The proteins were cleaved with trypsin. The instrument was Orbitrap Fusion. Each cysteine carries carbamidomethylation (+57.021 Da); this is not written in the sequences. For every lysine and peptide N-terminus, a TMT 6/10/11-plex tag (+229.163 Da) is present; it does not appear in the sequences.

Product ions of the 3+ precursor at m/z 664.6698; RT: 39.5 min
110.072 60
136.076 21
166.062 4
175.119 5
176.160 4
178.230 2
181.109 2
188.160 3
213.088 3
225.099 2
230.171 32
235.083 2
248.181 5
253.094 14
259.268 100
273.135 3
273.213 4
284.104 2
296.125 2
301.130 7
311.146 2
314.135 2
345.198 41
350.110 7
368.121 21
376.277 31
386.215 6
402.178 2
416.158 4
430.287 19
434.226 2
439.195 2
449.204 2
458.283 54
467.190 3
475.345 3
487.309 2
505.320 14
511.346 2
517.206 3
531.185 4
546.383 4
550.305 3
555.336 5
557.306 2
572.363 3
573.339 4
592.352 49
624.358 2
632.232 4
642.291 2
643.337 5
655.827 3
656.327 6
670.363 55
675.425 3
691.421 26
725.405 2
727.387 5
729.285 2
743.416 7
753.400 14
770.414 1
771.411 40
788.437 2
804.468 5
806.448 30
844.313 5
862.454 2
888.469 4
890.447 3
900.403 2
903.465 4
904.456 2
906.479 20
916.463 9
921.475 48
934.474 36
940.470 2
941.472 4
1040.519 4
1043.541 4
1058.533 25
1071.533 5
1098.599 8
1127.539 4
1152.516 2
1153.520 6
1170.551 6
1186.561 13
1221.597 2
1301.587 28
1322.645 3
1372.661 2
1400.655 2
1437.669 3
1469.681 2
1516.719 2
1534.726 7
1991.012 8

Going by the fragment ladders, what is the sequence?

Taking the precursor at m/z 664.6698 with its charge of 3+, we get a neutral mass of 1990.988 Da.

y-ion series, C-terminus onward, starting at 19.018 (water plus a proton):
y1 376.277: +357.259 = K(+229.16)
y2 505.320: +129.043 = E
y3 592.352: +87.032 = S
y4 691.421: +99.069 = V
y5 806.448: +115.027 = D
y6 921.475: +115.027 = D
y7 1058.533: +137.058 = H
y8 1221.597: +163.064 = Y
y9 1322.645: +101.048 = T
y10 1437.669: +115.024 = tentatively D
y11 1534.726: +97.057 = P
Subtracting the last y ion from MH+: 457.27 = a gap that could be D + L/I, or E + V, or M + P, after taking off the terminal +229.16

b-ion ladder, read starting at the N-terminus, from a single proton (1.007):
b1 345.198: +344.191 = D with the terminal +229.16
b2 458.283: +113.085 = L/I
b3 555.336: +97.053 = P
b4 670.363: +115.027 = tentatively D
b5 771.411: +101.048 = T
b6 934.474: +163.063 = Y
b7 1071.533: +137.059 = H
b8 1186.561: +115.028 = D
b9 1301.587: +115.026 = D
b10 1400.655: +99.068 = V
Spacing between the final b ion and MH+ minus water: 573.33 = a gap, left open

Putting the steps together: DLP[115.027 Da]TYHDDVSEK. This is not a full sequence. L stands for leucine or isoleucine, which have the same mass.

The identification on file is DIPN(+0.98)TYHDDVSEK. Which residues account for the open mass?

115.027: N(+0.98), 115.027 by calculation
Peptide mass: 1990.989 Da (calculated).

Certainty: 99%
Peak annotations: 376.28 -> y1 | 505.32 -> y2 | 592.35 -> y3 | 691.42 -> y4 | 806.45 -> y5 | 921.48 -> y6 | 1058.53 -> y7 | 1221.60 -> y8 | 1322.65 -> y9 | 1437.67 -> y10 | 1534.73 -> y11 | 345.20 -> b1 | 458.28 -> b2 | 555.34 -> b3 | 670.36 -> b4 | 771.41 -> b5 | 934.47 -> b6 | 1071.53 -> b7 | 1186.56 -> b8 | 1301.59 -> b9 | 1400.66 -> b10 | 487.31 -> y2-H2O | 788.44 -> y5-H2O | 903.47 -> y6-H2O | 904.46 -> y6-NH3 | 1040.52 -> y7-H2O | 1516.72 -> y11-H2O | 753.40 -> b5-H2O | 916.46 -> b6-H2O | 642.29 -> b9-H2O++ | 1469.68 -> b11-H2O | 430.29 -> a2 | 743.42 -> a5 | 906.48 -> a6 | 1043.54 -> a7 | 1372.66 -> a10 | 213.09 -> internal PN(+0.98) | 225.10 -> internal HD-CO | 253.09 -> internal HD | 273.14 -> internal YH-CO | 296.13 -> internal PN(+0.98)T-H2O | 301.13 -> internal YH | 314.14 -> internal PN(+0.98)T | 368.12 -> internal HDD | 402.18 -> internal TYH | 416.16 -> internal YHD | 467.19 -> internal HDDV | 517.21 -> internal N(+0.98)TYH | 531.19 -> internal YHDD | 729.29 -> internal PN(+0.98)TYHD | 110.07 -> immonium H | 136.08 -> immonium Y | 230.17 -> tag ion